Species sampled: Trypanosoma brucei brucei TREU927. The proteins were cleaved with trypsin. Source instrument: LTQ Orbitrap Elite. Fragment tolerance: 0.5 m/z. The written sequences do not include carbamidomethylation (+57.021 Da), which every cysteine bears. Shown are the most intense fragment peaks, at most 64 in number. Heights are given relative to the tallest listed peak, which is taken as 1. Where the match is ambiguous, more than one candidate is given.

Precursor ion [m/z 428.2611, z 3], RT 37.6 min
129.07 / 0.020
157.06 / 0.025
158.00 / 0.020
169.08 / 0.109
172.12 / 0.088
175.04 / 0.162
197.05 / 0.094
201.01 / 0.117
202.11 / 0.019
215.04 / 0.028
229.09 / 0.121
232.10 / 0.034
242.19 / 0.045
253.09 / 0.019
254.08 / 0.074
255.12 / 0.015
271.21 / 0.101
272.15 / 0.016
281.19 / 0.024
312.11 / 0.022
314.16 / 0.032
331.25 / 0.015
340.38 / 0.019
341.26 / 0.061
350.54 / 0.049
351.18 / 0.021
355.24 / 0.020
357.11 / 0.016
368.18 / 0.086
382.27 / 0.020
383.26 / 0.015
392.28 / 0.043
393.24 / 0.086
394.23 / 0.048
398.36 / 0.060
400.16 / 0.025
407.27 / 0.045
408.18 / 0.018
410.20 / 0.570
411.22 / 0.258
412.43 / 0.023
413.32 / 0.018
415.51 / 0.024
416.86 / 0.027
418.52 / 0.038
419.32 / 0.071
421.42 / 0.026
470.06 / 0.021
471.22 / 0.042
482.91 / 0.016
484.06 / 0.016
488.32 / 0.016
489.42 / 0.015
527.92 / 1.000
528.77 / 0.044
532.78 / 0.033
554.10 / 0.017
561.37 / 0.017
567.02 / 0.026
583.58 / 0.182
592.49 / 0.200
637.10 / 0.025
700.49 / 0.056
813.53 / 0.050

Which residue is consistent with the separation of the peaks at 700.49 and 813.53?
With a residue mass of 113.08, leucine or isoleucine (L/I) matches the gap of 113.04.

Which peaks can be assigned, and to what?
201.01 = a2; 229.09 = b2; 407.27 = y7++; 527.92 = y9++; 583.58 = b5 or y10-H2O++; 592.49 = y10++; 700.49 = y6; 813.53 = y7

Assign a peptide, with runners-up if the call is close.
1) VELKLPDEVLK, highly likely, 90%

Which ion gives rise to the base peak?
The signal at m/z 527.92 is annotated y9++: the last 9 residues (LKLPDEVLK), charge 2+.

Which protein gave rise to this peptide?
Large ribosomal subunit protein uL29m (Tb09.160.5240, Q38EM7), residues 173 to 183.

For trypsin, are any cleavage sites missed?
The number of missed sites is 1: after K4.